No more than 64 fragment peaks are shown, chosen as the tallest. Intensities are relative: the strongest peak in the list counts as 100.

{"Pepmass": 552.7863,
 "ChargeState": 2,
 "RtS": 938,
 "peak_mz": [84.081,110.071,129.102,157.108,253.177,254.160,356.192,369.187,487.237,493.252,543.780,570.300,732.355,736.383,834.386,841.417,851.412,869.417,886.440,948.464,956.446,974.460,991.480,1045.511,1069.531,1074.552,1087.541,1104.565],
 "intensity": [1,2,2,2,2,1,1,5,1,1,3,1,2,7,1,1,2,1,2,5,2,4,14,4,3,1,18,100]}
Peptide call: RPDSRHHSL (99%)
Mods: none
Elemental formula: C45H73N19O14
Calculated mass: 1103.5584 Da
Share of listed intensity explained: 72%
Bonds covered: 7 of 8
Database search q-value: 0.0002
Protein: tRNA-splicing endonuclease subunit Sen34 (TSEN34, Q9BSV6)
Residues: 73-81
Order not fixed by the main ion series: S4-R5
Interpreted peaks: 110.071 is immonium H; 254.160 is b2; 356.192 is y3; 369.187 is b3; 487.237 is b8(2+); 493.252 is y4; 543.780 is precursor-H2O(2+); 732.355 is b6-NH3; 736.383 is y6; 834.386 is y7-NH3; 851.412 is y7; 869.417 is b7-NH3; 886.440 is b7; 948.464 is y8; 956.446 is b8-NH3; 1104.565 is precursor

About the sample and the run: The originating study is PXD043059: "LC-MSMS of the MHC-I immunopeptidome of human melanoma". The analysed material came from Homo sapiens. Recorded for this sample: extract: MHC class I immunoprecipitated peptides. Undigested sample; no protease applied. These spectra were measured on orbitrap.